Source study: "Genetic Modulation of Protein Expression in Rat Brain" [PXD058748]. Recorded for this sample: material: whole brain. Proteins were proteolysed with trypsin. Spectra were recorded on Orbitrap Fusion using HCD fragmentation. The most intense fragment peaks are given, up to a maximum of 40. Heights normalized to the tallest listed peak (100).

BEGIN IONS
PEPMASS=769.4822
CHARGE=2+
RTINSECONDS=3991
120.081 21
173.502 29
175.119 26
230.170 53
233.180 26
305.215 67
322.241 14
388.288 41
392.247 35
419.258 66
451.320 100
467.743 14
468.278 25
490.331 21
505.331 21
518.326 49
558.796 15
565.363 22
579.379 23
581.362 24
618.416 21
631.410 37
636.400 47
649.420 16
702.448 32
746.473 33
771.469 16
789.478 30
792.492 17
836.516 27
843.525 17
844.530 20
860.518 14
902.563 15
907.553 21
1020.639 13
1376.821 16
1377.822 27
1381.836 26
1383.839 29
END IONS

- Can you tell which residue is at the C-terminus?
  Residue: lysine (K).

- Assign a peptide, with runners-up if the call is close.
  [TMTpro]-NVLASIGGAK[TMTpro]
Probability: 99%

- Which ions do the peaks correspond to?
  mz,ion
451.320,y(1)+
579.379,y(3)+
636.400,y(4)+
836.516,y(6)+
907.553,y(7)+
1020.639,y(8)+
419.258,b(1)+
518.326,b(2)+
631.410,b(3)+
702.448,b(4)+
789.478,b(5)+
902.563,b(6)+
505.331,y(2)-NH3+
771.469,b(5)-H2O+
490.331,a(2)+
305.215,intact tag